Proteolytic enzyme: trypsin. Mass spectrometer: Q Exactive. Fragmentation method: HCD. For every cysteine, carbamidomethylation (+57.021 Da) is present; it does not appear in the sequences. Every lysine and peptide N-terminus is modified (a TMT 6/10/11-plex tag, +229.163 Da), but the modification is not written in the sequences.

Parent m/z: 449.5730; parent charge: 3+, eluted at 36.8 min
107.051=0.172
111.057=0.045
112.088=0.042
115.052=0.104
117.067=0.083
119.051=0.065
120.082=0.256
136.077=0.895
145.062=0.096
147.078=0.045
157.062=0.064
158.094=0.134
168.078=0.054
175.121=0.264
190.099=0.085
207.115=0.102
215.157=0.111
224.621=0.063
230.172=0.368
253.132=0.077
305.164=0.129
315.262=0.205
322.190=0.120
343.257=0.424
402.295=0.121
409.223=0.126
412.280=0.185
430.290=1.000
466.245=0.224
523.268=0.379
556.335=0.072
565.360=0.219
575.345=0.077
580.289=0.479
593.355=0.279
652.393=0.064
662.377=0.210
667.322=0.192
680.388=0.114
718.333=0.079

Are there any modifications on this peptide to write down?
No, none to report.

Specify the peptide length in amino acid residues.
11 amino acid residues.

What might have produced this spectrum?
ISYSSGGGSFR [confident]

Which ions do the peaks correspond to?
112.09 → R-NH3 immonium
115.05 → internal GG
117.07 → internal SG-CO
120.08 → F immonium
136.08 → Y immonium
145.06 → internal SG
158.09 → y1-NH3
175.12 → y1
224.62 → y4-H2O 2+
230.17 → whole tag
253.13 → y5-H2O 2+
305.16 → y2-NH3
315.26 → a1
322.19 → y2
343.26 → b1
402.30 → a2
409.22 → y3
412.28 → b2-H2O
430.29 → b2
466.25 → y4
523.27 → y5
565.36 → a3
575.35 → b3-H2O
580.29 → y6
593.36 → b3
652.39 → a4
662.38 → b4-H2O
667.32 → y7
680.39 → b4

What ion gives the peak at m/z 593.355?
The peak at m/z 593.355 is the ion b3, which here means the first 3 residues (ISY), charge 1+.